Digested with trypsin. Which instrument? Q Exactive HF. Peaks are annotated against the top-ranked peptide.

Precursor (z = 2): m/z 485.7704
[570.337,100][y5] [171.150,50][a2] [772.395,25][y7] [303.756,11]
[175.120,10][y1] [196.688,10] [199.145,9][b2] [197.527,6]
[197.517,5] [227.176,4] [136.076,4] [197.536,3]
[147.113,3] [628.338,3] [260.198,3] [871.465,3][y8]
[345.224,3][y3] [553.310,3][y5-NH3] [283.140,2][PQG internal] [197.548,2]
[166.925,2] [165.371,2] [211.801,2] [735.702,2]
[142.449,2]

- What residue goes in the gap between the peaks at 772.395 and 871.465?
  The difference is 99.070, which corresponds to valine (V), residue mass 99.068.

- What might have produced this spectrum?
  VVSDPQGIR
Chance of being right: 0.99